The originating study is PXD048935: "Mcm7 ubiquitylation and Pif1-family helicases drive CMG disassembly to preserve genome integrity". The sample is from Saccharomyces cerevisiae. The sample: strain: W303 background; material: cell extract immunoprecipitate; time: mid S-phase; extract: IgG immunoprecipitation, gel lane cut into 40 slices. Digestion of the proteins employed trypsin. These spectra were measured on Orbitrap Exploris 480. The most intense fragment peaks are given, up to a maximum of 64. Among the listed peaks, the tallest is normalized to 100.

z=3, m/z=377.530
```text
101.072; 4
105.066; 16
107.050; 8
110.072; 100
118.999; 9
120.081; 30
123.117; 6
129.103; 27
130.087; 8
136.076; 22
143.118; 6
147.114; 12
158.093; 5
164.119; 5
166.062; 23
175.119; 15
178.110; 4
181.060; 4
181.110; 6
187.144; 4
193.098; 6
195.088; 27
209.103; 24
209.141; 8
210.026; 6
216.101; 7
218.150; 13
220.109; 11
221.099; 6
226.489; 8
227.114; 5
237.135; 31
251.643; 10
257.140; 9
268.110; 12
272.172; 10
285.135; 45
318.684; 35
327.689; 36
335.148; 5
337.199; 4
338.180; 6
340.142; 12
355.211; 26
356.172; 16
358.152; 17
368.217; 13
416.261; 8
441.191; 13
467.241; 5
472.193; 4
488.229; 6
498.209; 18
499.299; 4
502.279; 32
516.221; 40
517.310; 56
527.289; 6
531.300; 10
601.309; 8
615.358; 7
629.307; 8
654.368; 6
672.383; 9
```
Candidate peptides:
- HGYTGIFHAK	0.99
Monoisotopic mass: 1129.5669 Da; Matched intensity: 59%; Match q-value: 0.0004; Protein: CCR4-Not complex 3'-5'-exoribonuclease subunit Ccr4 (CCR4, P31384); Protein positions: 573-582
Matched peaks:
110.072 Imm-H
120.081 Imm-F
129.103 y1-H2O
130.087 y1-NH3
136.076 Imm-Y
147.114 y1
178.110 y3^2
181.110 int(HA-CO)
195.088 b2
209.103 int(HA)
218.150 y2
221.099 b4-H2O^2
251.643 y4^2
257.140 int(FH-CO)
285.135 int(FH)
337.199 y3-H2O
338.180 y3-NH3
340.142 b3-H2O
355.211 y3
356.172 int(FHA)
358.152 b3
441.191 b4-H2O
488.229 a5
498.209 b5-H2O
502.279 y4
516.221 b5
601.309 a6
615.358 y5
629.307 b6
672.383 y6